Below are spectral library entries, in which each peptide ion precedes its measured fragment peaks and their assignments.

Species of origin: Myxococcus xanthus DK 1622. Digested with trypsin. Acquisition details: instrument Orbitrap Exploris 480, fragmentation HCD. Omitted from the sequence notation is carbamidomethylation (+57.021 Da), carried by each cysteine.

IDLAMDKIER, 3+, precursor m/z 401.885
  255.134:1
  264.661:2 y4-NH3(2+)
  273.173:6 y4(2+)
  282.146:1
  300.156:23 internal DLA
  304.162:9 y2
  318.112:4 internal AMD
  330.687:7 y5(2+)
  342.201:2 b3
  366.250:1
  375.168:2 internal MDK
  379.207:1
  385.215:2
  387.201:2 y6-H2O(2+)
  396.208:31 y6(2+)
  417.246:17 y3
  422.725:1 y7-H2O(2+)
  423.217:1 y7-NH3(2+)
  431.198:3 internal DLAM
  431.726:71 y7(2+)
  446.208:1 internal AMDK
  479.261:2 y8-H2O(2+)
  488.268:55 y8(2+)
  488.679:1
  493.260:2
  518.310:3
  536.776:11 y9-H2O(2+)
  545.257:3
  545.344:25 y4
  545.782:100 y9(2+)
  559.288:2
  589.360:2
  617.319:4
  642.359:1 y5-H2O
  643.340:2 y5-NH3
  660.368:52 y5
  773.401:1 y6-H2O
  774.383:2 y6-NH3
  787.405:1 b7
  791.218:1
  791.408:53 y6
  844.433:1 y7-H2O
  845.417:2 y7-NH3
  862.445:52 y7
  916.445:2
Reliability: high

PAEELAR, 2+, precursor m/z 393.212
  259.093:2 internal EE
  270.145:1 a3
  283.145:1
  288.203:2
  292.128:1
  294.181:4
  298.140:6 b3
  330.129:3 internal AEE
  342.215:2 y3-NH3
  354.167:1
  358.198:1
  358.699:2
  359.242:10 y3
  384.208:2 prec-H2O(2+)
  387.271:2
  424.718:1
  427.183:2 b4
  470.273:1 y4-H2O
  474.267:3
  480.235:2
  488.283:20 y4
  489.295:3
  538.778:2
  550.336:4
  571.419:1
  578.328:2
  585.305:4
  599.314:6 y5-H2O
  600.306:2
  617.326:63 y5
  621.337:2
  670.360:2
  671.349:2
  672.406:2
  688.243:2
  688.363:100 y6
  698.359:2
  715.387:1
  716.386:2
  783.368:1
Reliability: high

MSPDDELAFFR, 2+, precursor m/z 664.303
  261.123:3
  290.080:2
  300.117:2 internal SPD
  304.163:5
  305.162:3 y2-NH3
  314.145:5
  322.188:8 y2
  328.114:13 internal PDD
  419.120:2
  429.162:2
  434.229:2
  439.147:2
  457.157:11 internal PDDE
  457.234:2
  469.254:13 y3
  517.306:3
  537.238:2
  540.294:26 y4
  542.246:3
  546.259:4 y9-H2O(2+)
  555.267:100 y9(2+)
  560.295:6
  570.238:4 internal PDDEL
  598.781:7 y10(2+)
  618.274:2
  629.331:7
  630.331:7
  631.325:3
  632.332:4
  641.278:4 internal PDDELA
  650.322:4
  653.377:20 y5
  673.394:2
  674.382:2
  699.390:6
  759.373:3
  760.394:8
  773.437:4
  782.420:14 y6
  787.383:5
  788.377:8
  854.440:2
  859.456:4
  872.451:3
  873.424:2
  897.449:28 y7
  901.471:9
  903.455:8
  957.551:2
  1012.474:35 y8
  1022.496:3
  1040.569:2
  1044.612:5
  1109.528:36 y9
  1119.571:4
  1120.593:2
  1128.591:8
  1143.650:4
  1154.567:3
  1155.570:6
  1156.576:7
  1196.547:9 y10
  1197.570:5
  1206.554:2
Reliability: high

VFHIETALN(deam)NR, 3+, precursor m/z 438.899
  251.068:16
  251.151:26
  259.141:11 y4(2+)
  261.127:10
  272.136:11 y2-NH3
  272.172:18
  285.135:21
  288.205:8
  289.162:100 y2
  301.188:8
  303.177:16
  315.165:14
  317.687:9
  364.709:11
  371.241:86
  372.190:14
  374.215:76
  376.709:8
  384.203:42 b3
  387.170:10
  390.206:8
  398.218:14 internal FHI
  403.206:13
  404.189:98 y3
  421.092:9
  446.264:9
  485.310:17
  486.263:32
  487.300:54
  494.244:18
  497.289:18 b4
  515.298:9
  516.291:10
  517.273:78 y4
  527.264:12 internal FHIE
  530.334:11
  549.284:8
  550.325:28
  564.831:18
  588.315:23 y5
  599.354:33
  613.377:15
  616.317:12
  626.330:21 b5
  634.368:69
  641.274:9
  657.314:21
  658.335:39
  662.366:13
  664.319:10
  675.273:10
  677.367:33
  681.340:8
  689.391:22
  709.368:26 b6-H2O
  727.375:22 b6
  728.396:12
  779.411:9
  780.408:22 b7-H2O
  781.421:10
  786.432:10
  798.424:14
  899.531:11
  931.486:9 y8
Reliability: high

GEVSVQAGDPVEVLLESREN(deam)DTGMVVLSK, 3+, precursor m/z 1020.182
  268.165:5
  286.139:33 b3
  310.140:6
  315.167:10 internal SVQ
  338.136:7
  347.231:13 y3
  355.161:65 b4-H2O
  372.150:9 internal QAGD
  373.170:25 b4
  409.209:8
  426.238:10
  444.243:9
  446.296:9 y4
  454.233:31 b5-H2O
  472.242:14 b5
  486.305:8
  501.232:5
  554.253:6
  582.282:6 b6-H2O
  586.313:6
  600.296:6 b6
  614.281:6
  633.303:6
  654.330:5
  671.338:14 b7
  718.861:5 y13(2+)
  733.376:5
  747.430:5
  780.417:5
  834.471:15 y8
  839.919:7 y15(2+)
  857.106:10
  857.430:18
  896.460:10 y16(2+)
  903.460:8
  907.457:8
  946.002:6 y17(2+)
  949.500:9 y9
  956.004:6
  984.506:8
  1002.510:15
  1010.538:7
  1011.497:19
  1014.830:7
  1066.523:7
  1100.565:5
  1108.093:6
  1108.584:72 y20(2+)
  1109.568:44
  1165.566:6
  1166.106:12 y21(2+)
  1194.102:9
  1194.605:100 y22(2+)
  1204.576:6
  1229.623:10
  1230.125:84 y23(2+)
  1285.159:12 y24-H2O(2+)
  1285.648:64 y24-NH3(2+)
  1286.607:35
  1294.160:64 y24(2+)
  1343.698:21 y25(2+)
  1386.759:8
  1387.209:24 y26(2+)
  1400.770:21
Reliability: fairly high